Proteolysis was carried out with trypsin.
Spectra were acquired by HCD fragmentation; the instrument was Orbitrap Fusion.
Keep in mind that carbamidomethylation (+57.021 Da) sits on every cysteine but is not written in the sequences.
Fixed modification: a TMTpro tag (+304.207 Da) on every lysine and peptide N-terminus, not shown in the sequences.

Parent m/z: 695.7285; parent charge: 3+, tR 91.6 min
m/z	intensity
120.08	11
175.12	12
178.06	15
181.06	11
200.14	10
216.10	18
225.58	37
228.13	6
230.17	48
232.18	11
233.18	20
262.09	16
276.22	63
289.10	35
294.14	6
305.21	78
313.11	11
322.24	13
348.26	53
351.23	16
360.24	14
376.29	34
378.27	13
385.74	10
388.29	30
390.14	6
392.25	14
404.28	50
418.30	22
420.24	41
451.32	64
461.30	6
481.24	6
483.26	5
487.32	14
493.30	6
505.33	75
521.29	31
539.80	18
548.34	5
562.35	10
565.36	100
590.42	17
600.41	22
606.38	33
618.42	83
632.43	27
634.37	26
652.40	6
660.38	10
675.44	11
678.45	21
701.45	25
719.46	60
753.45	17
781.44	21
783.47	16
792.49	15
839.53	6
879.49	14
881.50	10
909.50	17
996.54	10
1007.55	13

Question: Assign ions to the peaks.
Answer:
451.32	y1 +K
565.36	y2 +N
678.45	y3 +I
792.49	y4 +N
404.28	b1 +V
505.33	b2 +T
618.42	b3 +I
719.46	b4 +T
879.49	b5 +C
1007.55	b6 +Q
548.34	y2-NH3
487.32	b2-H2O
600.41	b3-H2O
701.45	b4-H2O
376.29	a1
590.42	a3
390.14	internal-TCQ
305.21	cleaved tag

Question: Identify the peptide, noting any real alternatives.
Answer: {"VTITCQASQNINK": "almost certain"}

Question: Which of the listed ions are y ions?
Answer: y1, y2, y3 and y4.

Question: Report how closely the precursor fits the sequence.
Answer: Since the calculated m/z is 695.7254, the error works out to +4.4 ppm.

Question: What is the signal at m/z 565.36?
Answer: The ion y2 gives the peak at m/z 565.36; it corresponds to the last 2 residues (NK), charge 1+.

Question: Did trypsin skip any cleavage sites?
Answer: Count: 0.